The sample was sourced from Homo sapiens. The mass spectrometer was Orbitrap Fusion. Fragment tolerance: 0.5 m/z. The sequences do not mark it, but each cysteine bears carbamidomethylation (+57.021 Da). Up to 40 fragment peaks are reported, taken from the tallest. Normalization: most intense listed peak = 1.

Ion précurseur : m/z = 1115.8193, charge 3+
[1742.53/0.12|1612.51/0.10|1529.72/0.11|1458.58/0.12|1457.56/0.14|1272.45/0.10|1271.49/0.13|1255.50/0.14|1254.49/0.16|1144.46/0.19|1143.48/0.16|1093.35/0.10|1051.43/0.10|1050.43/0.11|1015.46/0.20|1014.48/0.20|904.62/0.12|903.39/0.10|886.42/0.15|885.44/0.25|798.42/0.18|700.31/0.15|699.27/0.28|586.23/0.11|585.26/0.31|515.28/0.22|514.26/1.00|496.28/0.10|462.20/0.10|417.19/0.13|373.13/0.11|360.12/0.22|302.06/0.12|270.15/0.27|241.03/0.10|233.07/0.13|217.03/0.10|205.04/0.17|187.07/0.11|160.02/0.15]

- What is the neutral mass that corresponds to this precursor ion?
  3344.436 Da; that is (m/z − 1.00728) times 3.

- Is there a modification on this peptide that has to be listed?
  Yes, report a heavy SILAC label on K29.

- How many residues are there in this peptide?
  The peptide is 29 residues long.

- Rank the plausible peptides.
  1. MTSAFIDHFGFNDEEFGEQEESVNAPFDK(+8)	near certain, 99%

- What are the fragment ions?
  a2+ = 205.04, b2+ = 233.07, y2+ = 270.15, b3-H2O+ = 302.06, b4-H2O+ = 373.13, y3+ = 417.19, y4-H2O+ = 496.28, y4+ = 514.26, y4+ isotope = 515.28, y5+ = 585.26, y5+ isotope = 586.23, y6+ = 699.27, y6+ isotope = 700.31, y7+ = 798.42, y8+ = 885.44, y8+ isotope = 886.42, b8+ = 903.39, y9+ = 1014.48, b9+ = 1050.43, y10+ = 1143.48, b11+ = 1254.49, b11+ isotope = 1255.50, y11+ = 1271.49, y11+ isotope = 1272.45, y13+ = 1457.56, y13+ isotope = 1458.58, b27-H2O++ = 1529.72, b14+ = 1612.51

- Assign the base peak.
  At m/z 514.26 the ion is y4+, which denotes the last 4 residues (PFDK), charge 1+.

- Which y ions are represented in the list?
  y2, y3, y4, y5, y6, y7, y8, y9, y10, y11 and y13.